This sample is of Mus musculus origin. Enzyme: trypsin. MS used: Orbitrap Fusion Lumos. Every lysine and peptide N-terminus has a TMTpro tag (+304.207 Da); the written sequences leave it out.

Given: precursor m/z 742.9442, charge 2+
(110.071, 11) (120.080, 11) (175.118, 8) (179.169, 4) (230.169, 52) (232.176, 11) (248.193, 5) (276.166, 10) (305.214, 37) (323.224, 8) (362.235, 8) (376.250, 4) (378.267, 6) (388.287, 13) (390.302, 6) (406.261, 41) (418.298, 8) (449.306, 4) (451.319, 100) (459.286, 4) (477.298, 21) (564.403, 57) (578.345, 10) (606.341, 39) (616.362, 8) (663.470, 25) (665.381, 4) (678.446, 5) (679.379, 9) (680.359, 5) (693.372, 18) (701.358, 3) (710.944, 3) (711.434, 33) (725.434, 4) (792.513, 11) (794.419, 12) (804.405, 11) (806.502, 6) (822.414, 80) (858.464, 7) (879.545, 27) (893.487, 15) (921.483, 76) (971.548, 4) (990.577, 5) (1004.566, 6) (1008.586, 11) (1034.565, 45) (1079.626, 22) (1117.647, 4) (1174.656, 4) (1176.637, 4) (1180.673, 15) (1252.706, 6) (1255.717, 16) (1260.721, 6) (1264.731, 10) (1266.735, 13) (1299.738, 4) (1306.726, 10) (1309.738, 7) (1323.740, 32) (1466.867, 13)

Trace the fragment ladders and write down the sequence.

Precursor at m/z 742.9442 and 2+, hence neutral mass 1483.874 Da.

y ladder as read from the C-terminus, with water plus a proton (19.018) as the base:
y1 451.319: +432.301 = K(+304.21)
y2 564.403: +113.084 = L/I
y3 663.470: +99.067 = V
y4 792.513: +129.043 = E
y5 879.545: +87.032 = S
y6 1008.586: +129.041 = E
y7 1079.626: +71.040 = A
The gap from the last y ion to the whole peptide (MH+) is 405.26, which corresponds to T with the terminal +304.21

The b ladder begins at 1.007 (a proton) and is read from the N-terminus:
b1 406.261: +405.254 = T with the terminal +304.21
b2 477.298: +71.037 = A
b3 606.341: +129.043 = E
b4 693.372: +87.031 = S
b5 822.414: +129.042 = E
b6 921.483: +99.069 = V
b7 1034.565: +113.082 = L/I
From the last b ion up to MH+ less water: 432.31 = K(+304.21)

The peptide TAESEVLK is the match, with a theoretical mass of 1483.874 Da. Note that the steps do not separate L from I.

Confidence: 99%
Peak identities: {"451.319": "y1", "822.414": "b5", "921.483": "b6", "564.403": "y2", "1034.565": "b7", "406.261": "b1", "606.341": "b3", "305.214": "intact tag", "879.545": "y5", "663.470": "y3", "1079.626": "y7", "477.298": "b2", "693.372": "b4", "893.487": "a6", "794.419": "a5", "792.513": "y4", "1008.586": "y6", "804.405": "b5-H2O", "578.345": "a3", "378.267": "a1", "990.577": "y6-H2O", "459.286": "b2-H2O", "665.381": "a4", "449.306": "a2"}